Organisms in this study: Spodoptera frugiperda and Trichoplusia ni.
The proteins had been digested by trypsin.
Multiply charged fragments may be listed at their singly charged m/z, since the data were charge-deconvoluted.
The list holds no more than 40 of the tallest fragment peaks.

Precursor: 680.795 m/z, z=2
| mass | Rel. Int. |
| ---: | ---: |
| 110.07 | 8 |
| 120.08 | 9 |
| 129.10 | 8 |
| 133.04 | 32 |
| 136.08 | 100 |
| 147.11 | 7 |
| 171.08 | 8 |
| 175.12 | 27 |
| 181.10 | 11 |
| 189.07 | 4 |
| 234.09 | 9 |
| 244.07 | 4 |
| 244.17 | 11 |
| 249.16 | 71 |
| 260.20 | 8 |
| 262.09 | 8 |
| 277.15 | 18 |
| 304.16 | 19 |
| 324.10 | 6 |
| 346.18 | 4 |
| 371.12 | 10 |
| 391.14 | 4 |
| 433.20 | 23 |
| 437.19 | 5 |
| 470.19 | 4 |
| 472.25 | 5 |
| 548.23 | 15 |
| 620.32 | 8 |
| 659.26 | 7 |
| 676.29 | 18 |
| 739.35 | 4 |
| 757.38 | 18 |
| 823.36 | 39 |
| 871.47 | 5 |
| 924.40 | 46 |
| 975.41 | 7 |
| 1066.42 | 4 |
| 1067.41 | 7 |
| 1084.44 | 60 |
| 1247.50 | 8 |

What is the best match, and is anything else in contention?
LYC[Carbamidomethyl]TFQDEER
Conf.: 99%
Other candidates: none found

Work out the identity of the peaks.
[(175.12, "y1"), (304.16, "y2"), (433.20, "y3"), (548.23, "y4"), (676.29, "y5"), (823.36, "y6"), (924.40, "y7"), (1084.44, "y8"), (1247.50, "y9"), (277.15, "b2"), (437.19, "b3"), (659.26, "y5-NH3"), (1066.42, "y8-H2O"), (1067.41, "y8-NH3"), (249.16, "a2"), (234.09, "internal C[Carbamidomethyl]T-CO"), (244.07, "internal C[Carbamidomethyl]T-H2O"), (262.09, "internal C[Carbamidomethyl]T"), (120.08, "Imm-F"), (133.04, "Imm-C(cam)"), (136.08, "Imm-Y")]

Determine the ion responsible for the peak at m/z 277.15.
The peak at m/z 277.15 is the ion b2, which here means the first 2 residues (LY), charge 1+.